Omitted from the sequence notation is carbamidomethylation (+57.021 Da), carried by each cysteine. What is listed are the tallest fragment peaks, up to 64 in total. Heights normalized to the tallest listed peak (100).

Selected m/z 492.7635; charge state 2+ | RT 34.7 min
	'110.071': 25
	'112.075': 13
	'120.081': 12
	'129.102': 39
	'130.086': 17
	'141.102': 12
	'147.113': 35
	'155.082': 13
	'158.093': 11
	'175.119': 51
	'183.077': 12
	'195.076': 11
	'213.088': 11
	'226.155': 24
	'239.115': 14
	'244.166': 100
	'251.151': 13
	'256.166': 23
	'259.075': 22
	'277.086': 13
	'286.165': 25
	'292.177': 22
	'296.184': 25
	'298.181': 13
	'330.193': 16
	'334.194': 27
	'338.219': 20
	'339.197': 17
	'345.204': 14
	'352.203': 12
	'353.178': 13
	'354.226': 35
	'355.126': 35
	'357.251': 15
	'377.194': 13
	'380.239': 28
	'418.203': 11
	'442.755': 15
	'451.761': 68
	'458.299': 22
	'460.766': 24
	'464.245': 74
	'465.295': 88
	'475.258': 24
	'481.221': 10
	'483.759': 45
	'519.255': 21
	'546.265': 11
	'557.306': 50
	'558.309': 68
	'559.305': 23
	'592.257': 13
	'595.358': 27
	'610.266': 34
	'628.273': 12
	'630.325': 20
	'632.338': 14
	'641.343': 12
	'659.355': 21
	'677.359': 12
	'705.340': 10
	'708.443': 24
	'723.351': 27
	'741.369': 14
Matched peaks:
110.071,Imm-H
129.102,y1-H2O+
130.086,y1-NH3+
147.113,y1+
213.088,b2-CH4SO+
226.155,y2-H2O+
244.166,y2+
259.075,b2-H2O+
277.086,b2+
298.181,y5++
357.251,y3+
458.299,y4+
460.766,prec-CH4SO++
483.759,prec-H2O++
595.358,y5+
610.266,b5-H2O+
628.273,b5+
677.359,b6-CH4SO+
708.443,y6+
723.351,b6-H2O+
741.369,b6+
Peptide candidates:
1) EM[+15.9949]LHTLPK | 99%
Modified residues: oxidation on M2; Precursor error: +1.5 ppm; Explained intensity: 35%; Bonds covered: 6 of 7; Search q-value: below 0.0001; Organism: Mycobacterium tuberculosis; Neutral mass: 983.512 Da; Order not shown by the fragments: E1-M2

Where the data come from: The sample was sourced from Mycobacterium tuberculosis H37Rv. The proteins had been digested by trypsin. Measurements were performed with Orbitrap Eclipse as the instrument.